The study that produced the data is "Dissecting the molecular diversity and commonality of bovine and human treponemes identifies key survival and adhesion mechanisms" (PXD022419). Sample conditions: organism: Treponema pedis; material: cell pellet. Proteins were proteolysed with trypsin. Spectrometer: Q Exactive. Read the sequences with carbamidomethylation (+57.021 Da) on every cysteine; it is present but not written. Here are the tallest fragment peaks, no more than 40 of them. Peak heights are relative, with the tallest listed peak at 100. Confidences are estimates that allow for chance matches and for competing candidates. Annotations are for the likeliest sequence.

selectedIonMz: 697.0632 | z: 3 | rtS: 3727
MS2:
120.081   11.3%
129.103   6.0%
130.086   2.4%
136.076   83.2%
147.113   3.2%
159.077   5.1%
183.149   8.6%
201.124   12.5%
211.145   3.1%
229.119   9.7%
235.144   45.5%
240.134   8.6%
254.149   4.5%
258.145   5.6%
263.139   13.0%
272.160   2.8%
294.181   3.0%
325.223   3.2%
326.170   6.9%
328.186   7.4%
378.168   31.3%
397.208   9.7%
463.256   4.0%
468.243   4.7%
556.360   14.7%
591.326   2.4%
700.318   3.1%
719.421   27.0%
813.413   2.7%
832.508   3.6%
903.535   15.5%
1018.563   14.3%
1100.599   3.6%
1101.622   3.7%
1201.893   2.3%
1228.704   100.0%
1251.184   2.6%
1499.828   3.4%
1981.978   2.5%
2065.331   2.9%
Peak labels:
  129.103 y1-H2O
  130.086 y1-NH3
  136.076 Imm-Y
  147.113 y1
  159.077 int GT
  183.149 int IP-CO
  201.124 int DI-CO
  211.145 int IP
  229.119 int DI
  235.144 a2
  240.134 int VGT-H2O
  254.149 int GPV
  258.145 int VGT
  263.139 b2
  272.160 int GTI
  326.170 int PLD
  328.186 int VDI
  378.168 b3
  397.208 int PLDA
  556.360 y5
  719.421 y6
  832.508 y7
  903.535 y8
  1018.563 y9
  1228.704 y11
Interpretation: YVDIVGTIPLDAIYGPVRK, 99%
Modifications: none
Elemental formula: C98H157N23O27
Monoisotopic mass: 2088.1619 Da
Mass error: +2.8 ppm
Cleavages seen: 9 of 18
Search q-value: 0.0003
From protein: DNA-directed RNA polymerase subunit alpha (rpoA, S6A255)
Location: 174-192
Order taken from the database: Y1-V2, I4-I8, P9-L10, G15-R18